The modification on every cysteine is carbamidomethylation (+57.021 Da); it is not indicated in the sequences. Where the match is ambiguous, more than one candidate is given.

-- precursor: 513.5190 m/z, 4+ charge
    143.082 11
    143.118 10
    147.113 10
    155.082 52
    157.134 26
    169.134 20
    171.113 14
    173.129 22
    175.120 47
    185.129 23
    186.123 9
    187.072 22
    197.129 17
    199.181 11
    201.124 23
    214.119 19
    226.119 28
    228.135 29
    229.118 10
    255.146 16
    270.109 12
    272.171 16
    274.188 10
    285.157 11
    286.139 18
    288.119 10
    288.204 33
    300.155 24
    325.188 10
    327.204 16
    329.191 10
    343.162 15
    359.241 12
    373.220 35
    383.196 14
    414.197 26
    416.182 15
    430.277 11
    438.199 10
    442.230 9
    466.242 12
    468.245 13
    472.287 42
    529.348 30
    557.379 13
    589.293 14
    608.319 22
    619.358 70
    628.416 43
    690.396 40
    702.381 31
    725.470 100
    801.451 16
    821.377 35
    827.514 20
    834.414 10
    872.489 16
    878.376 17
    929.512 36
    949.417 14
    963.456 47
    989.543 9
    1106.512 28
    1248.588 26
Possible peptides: {"AAPRPDPEEVGEIAFVTPR": "confident"}
PTMs: none; Elemental formula: C91H143N25O29; Explained intensity: 33%; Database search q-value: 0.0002; Source protein: Isopentenyl-diphosphate Delta-isomerase (idi, A0ABY3YUG7); Position in protein: 149-167; Taxon: Streptomyces rimosus; Observed mass: 2050.047 Da; Stretches of unproven order: P3-D6, P7-E8, G11-E12
What each peak is:
    143.082 11 b2
    143.118 10 none
    147.113 10 none
    155.082 52 none
    157.134 26 none
    169.134 20 none
    171.113 14 none
    173.129 22 none
    175.120 47 y1
    185.129 23 none
    186.123 9 none
    187.072 22 none
    197.129 17 none
    199.181 11 none
    201.124 23 none
    214.119 19 none
    226.119 28 none
    228.135 29 y4-NH3^2+
    229.118 10 none
    255.146 16 y2-NH3
    270.109 12 none
    272.171 16 y2
    274.188 10 none
    285.157 11 none
    286.139 18 internal EVG
    288.119 10 none
    288.204 33 none
    300.155 24 internal GEI
    325.188 10 none
    327.204 16 none
    329.191 10 none
    343.162 15 none
    359.241 12 none
    373.220 35 y3
    383.196 14 none
    414.197 26 none
    416.182 15 none
    430.277 11 none
    438.199 10 none
    442.230 9 none
    466.242 12 internal PRPD
    468.245 13 none
    472.287 42 y4
    529.348 30 none
    557.379 13 none
    589.293 14 none
    608.319 22 b6
    619.358 70 y5
    628.416 43 none
    690.396 40 y6
    702.381 31 none
    725.470 100 none
    801.451 16 none
    821.377 35 none
    827.514 20 none
    834.414 10 b8
    872.489 16 none
    878.376 17 none
    929.512 36 none
    949.417 14 none
    963.456 47 b9
    989.543 9 y9
    1106.512 28 none
    1248.588 26 b12

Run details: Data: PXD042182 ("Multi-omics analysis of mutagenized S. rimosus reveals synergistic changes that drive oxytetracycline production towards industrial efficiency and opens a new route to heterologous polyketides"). The sample was taken from Streptomyces rimosus subsp. rimosus. Conditions of this sample: material: cells. Proteolysis: trypsin. The peptides were measured on Q Exactive HF. Peaks come from MaxQuant's processed lists, in which most multiply charged fragments are given as 1+.